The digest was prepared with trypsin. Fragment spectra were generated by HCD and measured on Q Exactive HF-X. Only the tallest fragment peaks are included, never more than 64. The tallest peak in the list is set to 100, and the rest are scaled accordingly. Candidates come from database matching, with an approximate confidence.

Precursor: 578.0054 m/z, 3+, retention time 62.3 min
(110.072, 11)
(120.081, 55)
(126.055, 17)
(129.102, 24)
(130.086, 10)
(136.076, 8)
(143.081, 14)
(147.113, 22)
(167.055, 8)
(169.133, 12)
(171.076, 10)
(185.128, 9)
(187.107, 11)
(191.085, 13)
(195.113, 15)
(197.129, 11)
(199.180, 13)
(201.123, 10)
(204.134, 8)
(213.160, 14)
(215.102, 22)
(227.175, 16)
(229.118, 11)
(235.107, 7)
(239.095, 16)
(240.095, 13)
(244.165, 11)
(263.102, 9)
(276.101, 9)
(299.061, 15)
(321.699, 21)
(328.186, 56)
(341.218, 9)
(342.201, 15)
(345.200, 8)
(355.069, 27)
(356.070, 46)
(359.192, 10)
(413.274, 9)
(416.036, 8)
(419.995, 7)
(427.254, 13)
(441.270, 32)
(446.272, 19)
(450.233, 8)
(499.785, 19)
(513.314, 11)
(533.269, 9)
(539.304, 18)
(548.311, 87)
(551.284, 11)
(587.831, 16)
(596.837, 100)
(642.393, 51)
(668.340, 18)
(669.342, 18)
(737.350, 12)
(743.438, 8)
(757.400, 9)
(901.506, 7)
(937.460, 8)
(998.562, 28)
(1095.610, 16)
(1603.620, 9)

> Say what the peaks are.
y1 = 147.11, y3 = 446.27, y5 = 642.39, y5^2 = 321.70, y6 = 743.44, y8 = 901.51, y9 = 998.56, y9^2 = 499.79, y10 = 1095.61, y10^2 = 548.31, y11^2 = 596.84, b2 = 215.10, b3 = 328.19, b4 = 441.27, y1-H2O = 129.10, y1-NH3 = 130.09, y10-H2O^2 = 539.30, y11-H2O^2 = 587.83, a2 = 187.11, a4 = 413.27, internal VP-CO = 169.13, internal PP = 195.11, internal VP = 197.13, internal IL-CO = 199.18, internal DI-CO = 201.12, internal LV = 213.16, internal IL = 227.18, internal DI = 229.12, internal DIL = 342.20, internal PPPSA = 450.23, internal PPPSAT = 551.28

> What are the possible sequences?
VDILVPPPSATPVGK(+114.04)K
Confidence in the match: 0.98
Other possibilities: none

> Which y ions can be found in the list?
y1, y3, y5, y6, y8, y9, y10 and y11.

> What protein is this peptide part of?
ER membrane protein complex subunit 1 (A0A0F7SGE8), residues 110 to 125.

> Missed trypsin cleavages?
No site was missed.